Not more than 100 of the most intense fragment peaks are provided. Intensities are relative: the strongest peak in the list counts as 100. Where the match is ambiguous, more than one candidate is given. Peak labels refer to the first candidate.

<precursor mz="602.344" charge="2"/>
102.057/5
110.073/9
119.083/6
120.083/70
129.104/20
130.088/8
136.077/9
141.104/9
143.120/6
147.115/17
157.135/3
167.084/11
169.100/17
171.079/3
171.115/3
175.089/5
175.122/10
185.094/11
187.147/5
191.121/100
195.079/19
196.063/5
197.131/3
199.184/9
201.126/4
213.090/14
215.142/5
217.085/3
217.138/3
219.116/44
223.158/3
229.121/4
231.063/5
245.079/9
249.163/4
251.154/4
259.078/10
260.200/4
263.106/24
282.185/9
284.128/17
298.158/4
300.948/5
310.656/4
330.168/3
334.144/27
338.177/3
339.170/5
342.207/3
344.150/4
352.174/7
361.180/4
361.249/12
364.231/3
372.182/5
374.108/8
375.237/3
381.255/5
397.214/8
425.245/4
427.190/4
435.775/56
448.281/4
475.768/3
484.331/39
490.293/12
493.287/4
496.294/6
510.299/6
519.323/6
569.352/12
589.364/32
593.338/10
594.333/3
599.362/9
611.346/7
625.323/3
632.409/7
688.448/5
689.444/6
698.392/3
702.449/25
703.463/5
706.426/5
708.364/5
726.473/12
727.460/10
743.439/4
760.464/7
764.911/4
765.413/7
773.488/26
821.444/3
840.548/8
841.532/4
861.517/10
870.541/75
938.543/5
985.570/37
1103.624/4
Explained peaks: 147.115 (y1 +K), 260.200 (y2 +I), 361.249 (y3 +T), 490.293 (y4 +E), 589.364 (y5 +V), 702.449 (y6 +I), 773.488 (y7 +A), 870.541 (y8 +P), 435.775 (y8^2), 985.570 (y9 +D), 493.287 (y9^2), 219.116 (b2 +AF), 334.144 (b3 +D), 129.104 (y1-H2O), 130.088 (y1-NH3), 191.121 (a2), 593.338 (precursor-H2O^2), 141.104 (internal PA-CO), 169.100 (internal PA), 185.094 (internal DP-CO), 187.147 (internal TI-CO), 197.131 (internal TI-H2O), 201.126 (internal VE-CO), 213.090 (internal DP), 215.142 (internal TI), 229.121 (internal VE), 263.106 (internal FD), 282.185 (internal PAI), 284.128 (internal DPA), 330.168 (internal VET), 342.207 (internal IVE), 381.255 (internal PAIV), 397.214 (internal DPAI), 510.299 (internal PAIVE), 611.346 (internal PAIVET), 102.057 (immonium E), 120.083 (immonium F)
Ranked matches: {"AFDPAIVETIK": "99%"}
Mods: none
Formula: C56H90N12O17
Monoisotopic mass: 1202.6547 Da
Matched intensity: 65%
Backbone bonds with an ion: 9 of 10
From protein: Amidohydrolase (CNY62_06760, A0A1D2LSW8)
Taxon: Brochothrix thermosphacta
Stretches of unproven order: A1-F2

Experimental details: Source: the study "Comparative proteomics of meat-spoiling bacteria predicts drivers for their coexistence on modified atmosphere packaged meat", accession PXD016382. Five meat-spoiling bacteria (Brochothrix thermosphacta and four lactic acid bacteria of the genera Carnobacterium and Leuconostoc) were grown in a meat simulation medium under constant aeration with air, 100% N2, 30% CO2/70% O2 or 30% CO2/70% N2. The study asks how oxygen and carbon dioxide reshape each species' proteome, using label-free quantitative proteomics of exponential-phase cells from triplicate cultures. Digestion: trypsin. Instrument and fragmentation method: Q Exactive HF-X, HCD.